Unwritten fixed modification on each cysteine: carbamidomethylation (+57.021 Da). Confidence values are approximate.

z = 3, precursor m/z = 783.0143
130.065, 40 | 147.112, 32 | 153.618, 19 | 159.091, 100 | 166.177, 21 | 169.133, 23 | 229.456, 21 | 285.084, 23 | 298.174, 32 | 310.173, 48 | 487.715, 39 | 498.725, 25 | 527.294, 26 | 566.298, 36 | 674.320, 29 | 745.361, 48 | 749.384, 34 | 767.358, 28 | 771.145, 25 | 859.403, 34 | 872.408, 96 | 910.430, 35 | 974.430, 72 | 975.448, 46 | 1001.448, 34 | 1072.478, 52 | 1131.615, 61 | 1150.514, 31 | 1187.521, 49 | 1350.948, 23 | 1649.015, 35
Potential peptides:
- RLEQM(ox)ANDWDAEGNDYLYK, 0.99
Calculated monoisotopic mass: 2346.0223 Da
Precursor error: -0.5 ppm
Bond coverage: 11 of 18
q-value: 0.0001
Protein: Telomere_reg-2 domain-containing protein (CELE_F55A12.5, O01756)
Residues: 817-835
Species: Caenorhabditis elegans
Order taken from the database: R1-Q4, G13-L17
Peak identities:
- 147.112: y(1)
- 159.091: imm W
- 310.173: y(2)
- 487.715: b(8)^2
- 527.294: b(4)
- 674.320: b(5)
- 745.361: b(6)
- 859.403: b(7)
- 872.408: y(7)
- 910.430: b(8)-CH4SO
- 974.430: b(8)
- 1001.448: y(8)
- 1072.478: y(9)
- 1187.521: y(10)

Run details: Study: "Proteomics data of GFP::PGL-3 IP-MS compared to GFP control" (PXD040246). The sample analysed here came from Caenorhabditis elegans. Conditions of this sample: material: embryos; treatment: heat stress (26 °C); extract: GFP-Trap immunoprecipitation. Protein cleavage by trypsin. Acquisition details: instrument Orbitrap Exploris 480, fragmentation HCD.